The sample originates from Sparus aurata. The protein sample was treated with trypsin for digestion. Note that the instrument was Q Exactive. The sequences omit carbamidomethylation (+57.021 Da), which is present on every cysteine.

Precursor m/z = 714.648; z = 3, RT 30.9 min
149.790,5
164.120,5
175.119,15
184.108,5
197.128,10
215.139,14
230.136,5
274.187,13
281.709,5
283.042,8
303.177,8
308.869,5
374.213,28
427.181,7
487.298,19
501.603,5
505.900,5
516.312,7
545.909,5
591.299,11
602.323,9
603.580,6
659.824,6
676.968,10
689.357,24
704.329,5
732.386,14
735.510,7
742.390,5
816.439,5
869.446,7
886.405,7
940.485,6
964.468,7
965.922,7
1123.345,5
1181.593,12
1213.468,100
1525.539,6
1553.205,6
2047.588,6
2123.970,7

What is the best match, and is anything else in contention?
NPCSDSYHGPSAHSEIEVR
Reliability: 99%
Alternative assignments: none

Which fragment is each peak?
{"y1": 175.119, "a2": 184.108, "y2": 274.187, "y4": 516.312, "y11^2+": 591.299, "y12^2+": 659.824, "y6": 732.386, "y7": 869.446, "y8": 940.485, "y17^2+": 965.922, "y11": 1181.593}

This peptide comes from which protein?
Carboxypeptidase A4 (CPA2, A0A671TW43), residues 302 to 320.

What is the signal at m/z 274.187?
At m/z 274.187: y2, corresponding to the last 2 residues (VR), charge 1+.

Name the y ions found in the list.
y1, y2, y4, y6, y7, y8, y11, y12 and y17.

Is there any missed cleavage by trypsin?
No missed cleavages.